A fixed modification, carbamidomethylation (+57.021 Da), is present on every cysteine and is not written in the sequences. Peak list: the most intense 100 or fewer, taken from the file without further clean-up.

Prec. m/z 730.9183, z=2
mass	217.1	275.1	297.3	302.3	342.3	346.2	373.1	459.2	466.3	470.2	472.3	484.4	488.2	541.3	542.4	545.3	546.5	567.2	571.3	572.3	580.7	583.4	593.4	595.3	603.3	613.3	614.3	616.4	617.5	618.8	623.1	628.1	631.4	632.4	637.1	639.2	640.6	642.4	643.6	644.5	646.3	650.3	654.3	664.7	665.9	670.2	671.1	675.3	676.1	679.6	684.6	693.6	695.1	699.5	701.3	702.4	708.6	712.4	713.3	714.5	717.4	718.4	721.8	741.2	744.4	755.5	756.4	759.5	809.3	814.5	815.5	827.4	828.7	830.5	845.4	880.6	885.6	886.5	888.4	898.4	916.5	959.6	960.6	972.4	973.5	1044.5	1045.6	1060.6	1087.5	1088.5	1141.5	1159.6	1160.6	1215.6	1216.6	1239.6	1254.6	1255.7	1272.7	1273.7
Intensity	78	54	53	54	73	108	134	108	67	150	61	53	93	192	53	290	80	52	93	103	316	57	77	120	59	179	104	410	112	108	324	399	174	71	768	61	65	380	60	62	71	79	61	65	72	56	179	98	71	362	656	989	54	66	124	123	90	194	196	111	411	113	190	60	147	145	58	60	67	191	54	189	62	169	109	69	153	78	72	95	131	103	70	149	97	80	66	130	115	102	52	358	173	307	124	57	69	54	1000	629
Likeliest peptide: LSSLTELTAKDLLG
Chance of being right: 0.99
Modified residues: none | Chemical formula: C64H113N15O23 | Monoisotopic mass: 1459.8134 Da | Precursor mass error: +5.9 ppm | Matched intensity: 47% | Cleavages seen: 10 of 13 | Protein match: Hexitol phosphatase B (hxpB, Q7ADF8) | Position in protein: 209-222 | Organism: Escherichia coli | Residues the ladder does not order: L1-L4
Annotation:
- 1272.7: b12
- 693.6: b13^2
- 637.1: b12^2
- 1273.7: b12 M+1
- 717.4: y7
- 616.4: y6
- 1159.6: b11
- 545.3: y5
- 721.8: p-H2O^2
- 827.4: b8-H2O
- 613.3: b6-H2O
- 631.4: b6
- 1160.6: b11 M+1
- 830.5: y8
- 744.4: b7
- 916.5: b9
- 1060.6: y10
- 718.4: y7 M+1
- 617.5: y6 M+1
- 845.4: b8
- 959.6: y9
- 898.4: b9-H2O
- 1044.5: b10
- 546.5: y5 M+1
- 632.4: b6 M+1
- 960.6: y9 M+1
- 1254.6: b12-H2O
- 1045.6: b10 M+1
- 699.5: y7-H2O
- 603.3: a6
- 302.3: y3

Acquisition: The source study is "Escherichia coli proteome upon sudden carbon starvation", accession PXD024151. The specimen is from Escherichia coli. The study compares the proteome of Escherichia coli in exponential growth in LB with cells that were suddenly shifted to carbon-free M9 salts for 4 hours. Each condition has two biological replicates, analysed label-free. Recorded for this sample: material: cells. The digestion used trypsin. MS instrument: LTQ Orbitrap Elite | fragmentation: CID. Fragments were measured at unit resolution, so match them within 0.5 m/z.